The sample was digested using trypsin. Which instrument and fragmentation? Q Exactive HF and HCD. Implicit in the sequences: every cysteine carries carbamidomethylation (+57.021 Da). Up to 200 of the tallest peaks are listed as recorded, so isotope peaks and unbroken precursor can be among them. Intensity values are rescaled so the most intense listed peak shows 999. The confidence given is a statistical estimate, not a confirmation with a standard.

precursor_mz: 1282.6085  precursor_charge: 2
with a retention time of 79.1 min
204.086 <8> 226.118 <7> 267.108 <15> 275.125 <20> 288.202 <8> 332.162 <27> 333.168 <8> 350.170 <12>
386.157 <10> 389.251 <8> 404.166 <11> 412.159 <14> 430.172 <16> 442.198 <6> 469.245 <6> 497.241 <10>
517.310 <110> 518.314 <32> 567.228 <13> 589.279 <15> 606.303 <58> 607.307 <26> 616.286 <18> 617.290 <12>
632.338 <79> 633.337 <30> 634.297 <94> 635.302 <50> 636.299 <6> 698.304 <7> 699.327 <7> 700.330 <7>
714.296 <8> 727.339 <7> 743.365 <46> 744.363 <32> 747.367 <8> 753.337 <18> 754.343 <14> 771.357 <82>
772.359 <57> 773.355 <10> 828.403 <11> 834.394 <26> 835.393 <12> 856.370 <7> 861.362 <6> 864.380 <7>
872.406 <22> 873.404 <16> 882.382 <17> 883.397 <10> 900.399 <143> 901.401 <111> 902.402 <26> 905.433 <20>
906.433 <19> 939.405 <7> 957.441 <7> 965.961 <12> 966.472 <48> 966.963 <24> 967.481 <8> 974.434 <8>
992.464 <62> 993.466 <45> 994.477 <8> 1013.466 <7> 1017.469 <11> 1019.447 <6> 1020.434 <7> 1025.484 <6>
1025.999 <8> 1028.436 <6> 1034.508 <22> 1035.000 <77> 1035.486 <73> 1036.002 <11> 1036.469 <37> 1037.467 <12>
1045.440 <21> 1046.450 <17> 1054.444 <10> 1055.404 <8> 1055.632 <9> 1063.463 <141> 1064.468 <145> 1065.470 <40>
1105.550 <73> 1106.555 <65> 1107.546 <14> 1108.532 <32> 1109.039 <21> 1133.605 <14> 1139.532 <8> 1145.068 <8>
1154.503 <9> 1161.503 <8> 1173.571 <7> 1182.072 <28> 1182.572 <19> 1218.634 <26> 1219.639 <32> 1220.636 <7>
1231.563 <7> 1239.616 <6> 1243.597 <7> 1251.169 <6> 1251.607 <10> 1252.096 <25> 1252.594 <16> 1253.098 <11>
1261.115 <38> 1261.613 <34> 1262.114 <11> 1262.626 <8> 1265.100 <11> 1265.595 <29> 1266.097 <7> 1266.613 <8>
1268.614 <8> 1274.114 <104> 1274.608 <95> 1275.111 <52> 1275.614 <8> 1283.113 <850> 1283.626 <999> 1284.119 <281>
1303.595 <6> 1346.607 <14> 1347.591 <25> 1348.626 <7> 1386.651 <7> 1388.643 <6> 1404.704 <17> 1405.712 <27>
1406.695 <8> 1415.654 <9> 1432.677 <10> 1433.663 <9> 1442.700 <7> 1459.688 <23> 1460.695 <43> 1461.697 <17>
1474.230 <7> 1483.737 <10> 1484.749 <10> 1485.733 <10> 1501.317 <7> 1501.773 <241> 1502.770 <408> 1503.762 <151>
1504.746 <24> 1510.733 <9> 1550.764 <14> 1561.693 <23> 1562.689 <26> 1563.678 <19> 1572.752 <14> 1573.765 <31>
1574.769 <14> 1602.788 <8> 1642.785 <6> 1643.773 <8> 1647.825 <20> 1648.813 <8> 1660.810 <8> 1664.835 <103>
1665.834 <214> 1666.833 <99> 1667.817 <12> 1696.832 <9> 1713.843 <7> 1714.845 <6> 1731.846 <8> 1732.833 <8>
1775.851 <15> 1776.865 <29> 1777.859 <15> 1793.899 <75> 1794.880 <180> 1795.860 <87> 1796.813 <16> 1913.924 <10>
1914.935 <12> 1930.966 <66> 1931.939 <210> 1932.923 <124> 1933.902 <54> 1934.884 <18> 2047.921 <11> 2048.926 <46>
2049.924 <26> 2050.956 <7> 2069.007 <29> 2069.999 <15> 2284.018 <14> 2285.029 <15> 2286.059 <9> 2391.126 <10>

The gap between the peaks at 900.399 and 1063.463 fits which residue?
The residue mass of tyrosine (Y) is 163.063, which matches the gap of 163.064.

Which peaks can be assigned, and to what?
- y2 +IR, 288.202
- y3 +T, 389.251
- y4 +Q, 517.310
- y5 +D, 632.338
- y6 +D, 747.367
- y7 +S, 834.394
- y8 +A, 905.433
- y9 +S, 992.464
- y10 +L, 1105.550
- y11 +I, 1218.634
- y12 +W, 1404.704
- y13 +P, 1501.773
- y14 +Y, 1664.835
- y15 +E, 1793.899
- y16^2 +H, 965.961
- y17^2 +H, 1034.508
- b3 +TTF, 350.170
- b4 +F, 497.241
- b5 +H, 634.297
- b6 +H, 771.357
- b7 +E, 900.399
- b8 +Y, 1063.463
- b10 +PW, 1346.607
- b11 +I, 1459.688
- b12 +L, 1572.752
- b17, 2047.921
- y13-H2O, 1483.737
- y14-NH3, 1647.825
- y15-H2O, 1775.851
- y15-NH3, 1776.865
- y16-NH3, 1913.924
- y16-NH3^2, 957.441
- y17-NH3, 2050.956
- y17-H2O^2, 1025.484
- y17-NH3^2, 1025.999
- b3-H2O, 332.162
- b5-H2O, 616.286
- b6-H2O, 753.337
- b7-H2O, 882.382
- b8-H2O, 1045.440
- a4, 469.245
- a5, 606.303
- a6, 743.365
- a7, 872.406
- prec-NH3^2, 1274.114
- int(HE), 267.108
- int(HH), 275.125
- int(HHE-H2O), 386.157
- int(HHE), 404.166
- int(HEY-H2O), 412.159
- int(HEY), 430.172
- int(HHEY), 567.228
- b3-H2O+i, 333.168
- y4+i, 518.314
- a5+i, 607.307
- b5-H2O+i, 617.290
- y5+i, 633.337
- b5+i, 635.302
- a6+i, 744.363
- b6-H2O+i, 754.343
- b6+i, 772.359
- y7+i, 835.393
- a7+i, 873.404
- b7+i, 901.401
- b7+2i, 902.402
- y8+i, 906.433
- y9+i, 993.466
- y9+2i, 994.477
- b8-H2O+i, 1046.450
- b8+i, 1064.468
- b8+2i, 1065.470
- y10+i, 1106.555
- y11+i, 1219.639
- y11+2i, 1220.636
- prec-NH3^2+i, 1274.608
- prec-NH3^2+2i, 1275.111
- prec-NH3^2+3i, 1275.614
- y12+i, 1405.712
- y13-H2O+i, 1484.749
- y13+i, 1502.770
- y13+2i, 1503.762
- y15-NH3+i, 1777.859
- y16-NH3+i, 1914.935

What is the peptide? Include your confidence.
TTFFHHEYPWILSASDDQTIR (very high)

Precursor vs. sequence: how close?
-4.2 ppm, based on a calculated m/z of 1282.6139.

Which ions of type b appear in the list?
b3, b4, b5, b6, b7, b8, b10, b11, b12 and b17.

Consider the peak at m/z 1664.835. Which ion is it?
It is y14 at m/z 1664.835: the last 14 residues (YPWILSASDDQTIR), charge 1+.